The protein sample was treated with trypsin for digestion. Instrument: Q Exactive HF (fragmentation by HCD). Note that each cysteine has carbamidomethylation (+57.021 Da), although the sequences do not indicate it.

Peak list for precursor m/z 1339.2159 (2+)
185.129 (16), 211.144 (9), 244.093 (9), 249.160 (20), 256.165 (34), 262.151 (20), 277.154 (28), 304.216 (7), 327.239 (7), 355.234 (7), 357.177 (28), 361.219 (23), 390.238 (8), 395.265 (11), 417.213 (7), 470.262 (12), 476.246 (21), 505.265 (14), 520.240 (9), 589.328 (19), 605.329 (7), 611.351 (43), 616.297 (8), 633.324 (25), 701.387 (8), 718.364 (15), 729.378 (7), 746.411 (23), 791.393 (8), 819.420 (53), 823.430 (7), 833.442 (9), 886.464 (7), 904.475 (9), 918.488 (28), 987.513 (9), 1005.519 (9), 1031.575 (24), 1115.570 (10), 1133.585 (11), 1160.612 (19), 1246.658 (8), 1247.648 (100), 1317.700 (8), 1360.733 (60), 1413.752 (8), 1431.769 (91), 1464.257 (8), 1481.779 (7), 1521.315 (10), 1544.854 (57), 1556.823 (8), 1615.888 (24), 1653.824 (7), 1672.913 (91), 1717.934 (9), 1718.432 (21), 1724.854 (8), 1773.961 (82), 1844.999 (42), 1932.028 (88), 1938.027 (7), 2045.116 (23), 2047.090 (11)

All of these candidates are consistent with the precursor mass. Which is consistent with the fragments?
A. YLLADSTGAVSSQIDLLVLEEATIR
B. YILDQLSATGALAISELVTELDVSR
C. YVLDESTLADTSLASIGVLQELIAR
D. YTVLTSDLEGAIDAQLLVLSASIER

It's B: YILDQLSATGALAISELVTELDVSR.

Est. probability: 99%
Explained peaks:
185.13	int. AL
244.09	int. DQ
249.16	a2
256.17	int. ALA
262.15	y2
277.15	b2
357.18	int. LDQ
361.22	y3
390.24	b3
470.26	int. ILDQ
476.25	y4
505.27	b4
589.33	y5
605.33	a5
616.30	b5-NH3
633.32	b5
729.38	b6-NH3
746.41	b6
819.42	y7
833.44	b7
886.46	b8-H2O
904.48	b8
918.49	y8
987.51	b9-H2O
1005.52	b9
1031.58	y9
1115.57	b11-H2O
1133.59	b11
1160.61	y10
1246.66	b12
1247.65	y11
1317.70	b13
1360.73	y12
1413.75	b14-NH3
1431.77	y13
1544.85	y14
1615.89	y15
1672.91	y16
1773.96	y17
1845.00	y18
1932.03	y19
2045.12	y20